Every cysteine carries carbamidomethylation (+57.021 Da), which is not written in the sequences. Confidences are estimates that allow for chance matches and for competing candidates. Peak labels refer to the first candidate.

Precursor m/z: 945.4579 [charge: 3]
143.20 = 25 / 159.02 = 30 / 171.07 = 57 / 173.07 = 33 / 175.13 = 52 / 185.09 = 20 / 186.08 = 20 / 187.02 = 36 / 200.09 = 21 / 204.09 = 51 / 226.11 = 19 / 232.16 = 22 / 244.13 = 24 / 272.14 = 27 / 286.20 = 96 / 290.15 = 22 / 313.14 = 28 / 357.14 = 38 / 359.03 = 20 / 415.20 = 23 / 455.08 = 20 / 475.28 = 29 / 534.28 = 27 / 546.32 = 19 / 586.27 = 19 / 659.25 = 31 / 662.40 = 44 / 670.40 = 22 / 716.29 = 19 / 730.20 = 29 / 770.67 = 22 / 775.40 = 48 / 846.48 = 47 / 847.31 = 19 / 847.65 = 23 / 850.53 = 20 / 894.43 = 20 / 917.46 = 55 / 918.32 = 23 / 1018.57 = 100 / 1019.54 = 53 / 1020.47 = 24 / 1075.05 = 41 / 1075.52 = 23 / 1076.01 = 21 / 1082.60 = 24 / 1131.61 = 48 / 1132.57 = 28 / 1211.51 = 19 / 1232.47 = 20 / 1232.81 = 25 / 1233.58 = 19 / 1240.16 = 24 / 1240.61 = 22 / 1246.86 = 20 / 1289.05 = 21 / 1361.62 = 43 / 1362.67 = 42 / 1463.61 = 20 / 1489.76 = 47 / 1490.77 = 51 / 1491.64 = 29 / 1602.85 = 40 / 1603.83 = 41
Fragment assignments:
175.13: y1
534.28: y4
662.40: y5
775.40: y6
846.48: y7
917.46: y8
1018.57: y9
1131.61: y10
1361.62: y12
1489.76: y13
1602.85: y14
894.43: y16 2+
171.07: b2
286.20: b3
357.14: b4
1232.47: b12
143.20: a2
847.31: y7 isotope
918.32: y8 isotope
1019.54: y9 isotope
1132.57: y10 isotope
1362.67: y12 isotope
1490.77: y13 isotope
1603.83: y14 isotope
ID: AVN[Deamidated]ACGINCSALLQDDITAAIQCAKR [fair, 80%] / AVNACGIN[Deamidated]CSALLQDDITAAIQCAKR [speculative, 10%]
Neutral mass: 2833.352 Da

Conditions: Organism: Mus musculus. Proteins were subjected to digestion with trypsin. Low-resolution MS/MS; allow 0.5 m/z on fragment masses.